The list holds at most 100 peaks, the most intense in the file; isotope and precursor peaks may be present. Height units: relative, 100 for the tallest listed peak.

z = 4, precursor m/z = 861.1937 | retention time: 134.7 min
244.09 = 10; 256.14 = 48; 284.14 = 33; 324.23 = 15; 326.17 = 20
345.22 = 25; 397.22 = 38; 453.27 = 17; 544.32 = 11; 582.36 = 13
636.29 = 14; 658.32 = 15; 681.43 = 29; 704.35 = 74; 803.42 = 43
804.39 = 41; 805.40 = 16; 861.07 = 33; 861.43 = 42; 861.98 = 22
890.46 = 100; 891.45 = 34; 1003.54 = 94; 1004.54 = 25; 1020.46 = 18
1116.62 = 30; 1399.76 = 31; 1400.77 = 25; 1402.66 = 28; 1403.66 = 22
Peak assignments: 345.22 (y3 +GIR); 544.32 (y5 +QA); 704.35 (y6 +C(cam)); 803.42 (y7 +V); 890.46 (y8 +S); 1003.54 (y9 +L); 1116.62 (y10 +L); 1399.76 (y12 +PW); 1402.66 (b14); 256.14 (internal PW-CO); 284.14 (internal PW); 324.23 (internal PLL); 397.22 (internal PWL); 453.27 (internal PLLE); 891.45 (y8 iso1); 1004.54 (y9 iso1); 1400.77 (y12 iso1); 1403.66 (b14 iso1)
Rank 1: GNRTDSKDTAADAVPLLETSPWLLSVC(cam)QAGIR (prob. 90%)
Elemental formula: C147H241N43O50S
Theoretical neutral mass: 3440.7358 Da
Precursor mass error: +2.9 ppm
Bond coverage: 9 of 31
From protein: Uncharacterized protein (LtaPh_0200400, A0A640K8F8)
Precursor neutral mass: 3440.746 Da
Apparently also in the isolation window: VLQQLVPAAFAAEAEAGAAEQGEGIDTPAASSSER (4+, m/z 861.17): 582.36 (b5); 636.29 (y6); 681.43 (b6); 804.39 (y8); 1020.46 (y10)

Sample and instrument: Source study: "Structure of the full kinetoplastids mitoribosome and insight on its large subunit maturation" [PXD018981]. Organisms in this study: Leishmania tarentolae and Trypanosoma cruzi cruzi. Peptides were produced with trypsin as the protease. MS instrument: Q Exactive | fragmentation: HCD.